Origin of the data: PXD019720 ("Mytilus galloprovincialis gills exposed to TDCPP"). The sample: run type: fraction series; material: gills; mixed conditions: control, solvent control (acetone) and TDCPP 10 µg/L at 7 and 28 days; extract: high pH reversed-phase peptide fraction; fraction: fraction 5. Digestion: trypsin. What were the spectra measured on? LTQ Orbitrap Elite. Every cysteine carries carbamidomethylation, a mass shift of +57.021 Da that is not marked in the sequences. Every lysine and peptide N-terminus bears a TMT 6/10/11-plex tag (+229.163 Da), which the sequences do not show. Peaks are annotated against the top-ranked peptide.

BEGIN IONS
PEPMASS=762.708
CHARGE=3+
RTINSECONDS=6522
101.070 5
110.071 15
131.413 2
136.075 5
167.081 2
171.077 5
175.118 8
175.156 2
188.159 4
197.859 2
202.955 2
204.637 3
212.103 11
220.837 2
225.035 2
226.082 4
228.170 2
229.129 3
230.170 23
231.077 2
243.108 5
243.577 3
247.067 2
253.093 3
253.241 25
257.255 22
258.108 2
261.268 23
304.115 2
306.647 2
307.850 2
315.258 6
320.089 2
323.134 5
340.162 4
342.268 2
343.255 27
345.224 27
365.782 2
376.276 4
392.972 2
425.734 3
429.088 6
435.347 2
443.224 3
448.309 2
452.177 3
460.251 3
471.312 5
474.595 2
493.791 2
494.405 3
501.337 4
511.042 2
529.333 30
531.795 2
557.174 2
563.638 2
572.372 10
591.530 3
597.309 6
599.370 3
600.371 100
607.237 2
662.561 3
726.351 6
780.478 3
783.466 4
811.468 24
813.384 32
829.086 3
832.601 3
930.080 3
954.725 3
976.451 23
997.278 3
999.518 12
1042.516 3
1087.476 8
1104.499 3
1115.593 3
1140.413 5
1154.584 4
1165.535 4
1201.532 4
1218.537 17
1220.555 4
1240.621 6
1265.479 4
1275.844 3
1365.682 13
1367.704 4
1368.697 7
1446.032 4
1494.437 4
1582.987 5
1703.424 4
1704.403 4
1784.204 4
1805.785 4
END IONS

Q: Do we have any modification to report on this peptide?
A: No.

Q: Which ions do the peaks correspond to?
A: 175.118 y1; 345.224 y3; 460.251 y4; 597.309 y5; 726.351 y6; 813.384 y7; 976.451 y8; 1104.499 y9; 1218.537 y10; 343.255 b1; 529.333 b2; 600.371 b3; 811.468 b5; 443.224 y4-NH3; 1087.476 y9-NH3; 1201.532 y10-NH3; 315.258 a1; 501.337 a2; 572.372 a3; 783.466 a5; 212.103 PN internal; 243.108 NQ internal; 253.093 HD internal; 258.108 QE internal; 340.162 PNQ internal; 101.070 Imm-Q; 110.071 Imm-H; 136.075 Imm-Y; 230.170 intact tag

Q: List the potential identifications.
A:
1) LWAPNQENQYSEHDGLR	99%

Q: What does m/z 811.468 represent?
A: The ion at m/z 811.468 is b5, corresponding to the first 5 residues (LWAPN), charge 1+.

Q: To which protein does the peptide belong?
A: Hemicentin (MGAL_10B014666, A0A8B6H3R2), residues 254 to 270.

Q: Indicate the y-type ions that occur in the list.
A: y1, y3, y4, y5, y6, y7, y8, y9 and y10.

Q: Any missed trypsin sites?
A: No missed sites.